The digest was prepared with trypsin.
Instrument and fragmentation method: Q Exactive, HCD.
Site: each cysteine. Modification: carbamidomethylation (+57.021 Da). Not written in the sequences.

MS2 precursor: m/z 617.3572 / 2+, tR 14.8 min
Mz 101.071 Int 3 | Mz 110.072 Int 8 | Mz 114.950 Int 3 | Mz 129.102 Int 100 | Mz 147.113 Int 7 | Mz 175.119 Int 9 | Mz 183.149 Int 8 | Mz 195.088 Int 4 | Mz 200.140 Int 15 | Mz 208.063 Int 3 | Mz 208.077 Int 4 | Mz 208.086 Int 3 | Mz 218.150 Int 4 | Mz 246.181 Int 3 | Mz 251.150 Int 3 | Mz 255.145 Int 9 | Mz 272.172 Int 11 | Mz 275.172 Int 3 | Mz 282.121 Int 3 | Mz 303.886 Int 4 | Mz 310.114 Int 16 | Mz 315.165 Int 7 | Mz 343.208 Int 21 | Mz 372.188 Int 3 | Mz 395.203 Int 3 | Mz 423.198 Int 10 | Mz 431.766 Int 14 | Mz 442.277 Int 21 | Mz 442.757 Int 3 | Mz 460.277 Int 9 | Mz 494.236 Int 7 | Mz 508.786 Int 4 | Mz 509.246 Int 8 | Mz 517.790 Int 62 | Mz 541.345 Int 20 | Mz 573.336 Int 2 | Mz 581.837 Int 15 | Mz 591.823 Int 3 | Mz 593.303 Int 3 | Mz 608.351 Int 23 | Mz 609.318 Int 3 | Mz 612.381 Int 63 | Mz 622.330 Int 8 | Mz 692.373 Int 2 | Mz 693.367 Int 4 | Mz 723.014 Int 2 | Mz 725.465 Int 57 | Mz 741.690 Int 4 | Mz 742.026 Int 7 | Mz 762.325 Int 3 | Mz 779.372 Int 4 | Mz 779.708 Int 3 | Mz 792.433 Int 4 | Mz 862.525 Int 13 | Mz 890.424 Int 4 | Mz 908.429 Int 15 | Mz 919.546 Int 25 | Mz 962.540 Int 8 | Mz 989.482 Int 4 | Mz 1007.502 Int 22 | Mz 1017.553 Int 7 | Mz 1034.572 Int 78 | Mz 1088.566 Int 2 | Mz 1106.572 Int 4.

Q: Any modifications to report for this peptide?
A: Yes, the peptide carries deamidation on N3.

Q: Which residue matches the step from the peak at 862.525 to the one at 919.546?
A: The interval measures 57.021 and matches glycine (G), residue mass 57.021.

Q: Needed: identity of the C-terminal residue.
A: Residue: arginine (R).

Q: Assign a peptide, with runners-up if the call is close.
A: AKN(deam)GHLAVVAPR
Match confidence: almost certain

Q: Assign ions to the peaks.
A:
175.119 y1
272.172 y2
343.208 y3
442.277 y4
541.345 y5
612.381 y6
725.465 y7
862.525 y8
431.766 y8++
919.546 y9
460.277 y9++
1034.572 y10
517.790 y10++
581.837 y11++
200.140 b2
315.165 b3
372.188 b4
509.246 b5
622.330 b6
693.367 b7
792.433 b8
962.540 b10
255.145 y2-NH3
1017.553 y10-NH3
608.351 precursor-H2O++
195.088 internal GH
251.150 internal HL
310.114 internal N(deam)GH
423.198 internal N(deam)GHL
110.072 Imm-H

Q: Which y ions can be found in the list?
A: y1, y2, y3, y4, y5, y6, y7, y8, y9, y10 and y11.